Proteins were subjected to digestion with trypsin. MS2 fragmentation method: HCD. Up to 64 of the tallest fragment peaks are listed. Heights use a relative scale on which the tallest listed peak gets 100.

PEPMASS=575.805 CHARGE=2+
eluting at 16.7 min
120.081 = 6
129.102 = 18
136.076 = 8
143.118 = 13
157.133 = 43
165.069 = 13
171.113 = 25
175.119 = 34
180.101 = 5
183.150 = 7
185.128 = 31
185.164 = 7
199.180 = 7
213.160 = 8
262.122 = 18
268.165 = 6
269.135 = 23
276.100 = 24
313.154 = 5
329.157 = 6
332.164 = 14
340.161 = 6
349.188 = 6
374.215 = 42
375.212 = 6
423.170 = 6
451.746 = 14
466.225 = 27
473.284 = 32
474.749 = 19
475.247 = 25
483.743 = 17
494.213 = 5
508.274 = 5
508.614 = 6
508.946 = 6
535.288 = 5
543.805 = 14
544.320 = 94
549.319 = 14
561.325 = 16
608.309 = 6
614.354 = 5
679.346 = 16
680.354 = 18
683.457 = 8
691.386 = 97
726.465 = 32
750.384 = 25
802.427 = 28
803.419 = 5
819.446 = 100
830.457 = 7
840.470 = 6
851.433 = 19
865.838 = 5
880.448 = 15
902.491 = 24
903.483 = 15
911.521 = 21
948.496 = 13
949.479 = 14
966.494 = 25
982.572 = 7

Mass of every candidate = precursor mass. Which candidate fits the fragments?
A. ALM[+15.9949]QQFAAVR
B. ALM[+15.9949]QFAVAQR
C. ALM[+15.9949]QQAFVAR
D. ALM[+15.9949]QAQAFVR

B

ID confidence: 0.99
Fragment ions: 175.119 y1 +R, 374.215 y3 +AQ, 473.284 y4 +V, 544.320 y5 +A, 691.386 y6 +F, 819.446 y7 +Q, 483.743 y8^2+ +M[+15.9949], 185.128 b2 +AL, 332.164 b3 +M[+15.9949], 802.427 y7-NH3, 451.746 y8-CH4SO^2+, 268.165 b3-CH4SO, 157.133 a2, 543.805 prec-CH4SO^2+, 143.118 int. AV-CO, 171.113 int. AV, 276.100 int. M[+15.9949]Q, 423.170 int. M[+15.9949]QF, 120.081 F immonium